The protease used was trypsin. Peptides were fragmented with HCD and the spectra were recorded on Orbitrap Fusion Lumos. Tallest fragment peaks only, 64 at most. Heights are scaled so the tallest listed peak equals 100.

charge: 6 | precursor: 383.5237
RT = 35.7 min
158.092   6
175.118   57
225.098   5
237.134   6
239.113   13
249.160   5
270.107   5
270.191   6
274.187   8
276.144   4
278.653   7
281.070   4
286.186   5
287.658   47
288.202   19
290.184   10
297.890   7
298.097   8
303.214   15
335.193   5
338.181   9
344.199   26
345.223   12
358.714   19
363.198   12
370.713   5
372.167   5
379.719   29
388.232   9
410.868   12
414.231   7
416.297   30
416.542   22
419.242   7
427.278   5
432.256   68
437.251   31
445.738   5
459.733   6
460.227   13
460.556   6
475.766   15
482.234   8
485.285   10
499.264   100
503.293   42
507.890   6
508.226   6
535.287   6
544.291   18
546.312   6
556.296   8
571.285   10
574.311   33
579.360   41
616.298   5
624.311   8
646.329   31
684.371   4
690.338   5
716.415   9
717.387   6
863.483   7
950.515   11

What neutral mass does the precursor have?
First m/z − 1.00728, then × 6: 2295.099 Da.

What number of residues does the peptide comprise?
The peptide is 18 residues long.

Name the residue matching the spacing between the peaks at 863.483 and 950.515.
The distance between the peaks is 87.032, which fits the residue mass of serine (S), 87.032.

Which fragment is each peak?
175.118 → y1 +R
303.214 → y2 +K
416.297 → y3 +I
579.360 → y4 +Y
290.184 → y4²⁺
716.415 → y5 +H
358.714 → y5²⁺
863.483 → y6 +F
950.515 → y7 +S
475.766 → y7²⁺
544.291 → y8²⁺ +H
363.198 → y8³⁺
624.311 → y9²⁺ +C[Carbamidomethyl]
416.542 → y9³⁺
460.227 → y10³⁺ +M
239.113 → b2 +HT
338.181 → b3 +V
437.251 → b4 +V
574.311 → b5 +H
287.658 → b5²⁺
344.199 → b6²⁺ +L
379.719 → b7²⁺ +A
459.733 → b8²⁺ +C[Carbamidomethyl]
158.092 → y1-NH3
286.186 → y2-NH3
535.287 → y8-H2O²⁺
419.242 → b4-H2O
556.296 → b5-H2O
278.653 → b5-H2O²⁺
335.193 → b6-H2O²⁺
370.713 → b7-H2O²⁺
546.312 → a5
225.098 → int HS
237.134 → int VH
298.097 → int C[Carbamidomethyl]H
372.167 → int HSF

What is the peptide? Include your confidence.
1. HTVVHLAC[Carbamidomethyl]MC[Carbamidomethyl]HSFHYIKR	99%

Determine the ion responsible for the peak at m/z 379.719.
The ion observed at m/z 379.719 is b7²⁺. It represents the first 7 residues (HTVVHLA), charge 2+.